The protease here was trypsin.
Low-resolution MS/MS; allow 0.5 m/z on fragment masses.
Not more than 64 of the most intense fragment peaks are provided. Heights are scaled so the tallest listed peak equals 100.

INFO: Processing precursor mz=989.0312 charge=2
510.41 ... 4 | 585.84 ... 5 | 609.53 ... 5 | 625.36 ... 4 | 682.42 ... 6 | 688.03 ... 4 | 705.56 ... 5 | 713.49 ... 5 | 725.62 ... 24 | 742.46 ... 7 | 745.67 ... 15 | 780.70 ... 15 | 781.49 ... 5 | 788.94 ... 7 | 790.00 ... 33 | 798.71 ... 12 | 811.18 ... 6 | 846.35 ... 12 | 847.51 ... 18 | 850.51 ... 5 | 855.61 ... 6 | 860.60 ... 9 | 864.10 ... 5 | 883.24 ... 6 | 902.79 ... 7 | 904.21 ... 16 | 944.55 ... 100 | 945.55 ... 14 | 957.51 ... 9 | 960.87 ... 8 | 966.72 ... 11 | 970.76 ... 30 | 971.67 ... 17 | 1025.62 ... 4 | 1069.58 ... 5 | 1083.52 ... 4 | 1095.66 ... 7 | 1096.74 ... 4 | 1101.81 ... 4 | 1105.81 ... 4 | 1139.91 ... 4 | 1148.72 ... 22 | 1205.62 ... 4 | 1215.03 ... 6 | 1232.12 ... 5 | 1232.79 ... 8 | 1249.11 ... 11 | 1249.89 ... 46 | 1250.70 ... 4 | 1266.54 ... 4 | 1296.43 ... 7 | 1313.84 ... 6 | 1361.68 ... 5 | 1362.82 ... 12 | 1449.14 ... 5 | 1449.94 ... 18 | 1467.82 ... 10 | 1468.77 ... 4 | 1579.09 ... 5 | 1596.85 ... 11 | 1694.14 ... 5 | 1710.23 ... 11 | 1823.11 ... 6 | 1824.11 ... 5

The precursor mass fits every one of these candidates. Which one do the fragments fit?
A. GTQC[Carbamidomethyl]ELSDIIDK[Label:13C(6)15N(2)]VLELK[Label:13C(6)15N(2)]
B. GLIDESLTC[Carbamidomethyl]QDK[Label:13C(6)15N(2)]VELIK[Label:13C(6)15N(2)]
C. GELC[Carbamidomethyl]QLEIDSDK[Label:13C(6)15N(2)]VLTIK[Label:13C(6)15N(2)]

GLIDESLTC[Carbamidomethyl]QDK[Label:13C(6)15N(2)]VELIK[Label:13C(6)15N(2)], labeled B. Matched b and y ions per candidate: 11 for A, 23 for B and 4 for C.

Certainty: confident, 99%
Ions assigned:
609.53: y5
745.67: y6
860.60: y7
1148.72: y9
1249.89: y10
625.36: y10^2
1362.82: y11
1449.94: y12
1579.09: y13
790.00: y13^2
847.51: y14^2
904.21: y15^2
960.87: y16^2
1467.82: b13
1596.85: b14
1823.11: b16
970.76: y8-H2O
725.62: y12^2 or b13-H2O^2
1232.79: y10-NH3 or b11
1250.70: y10 M+1
1468.77: b13 M+1
1824.11: b16 M+1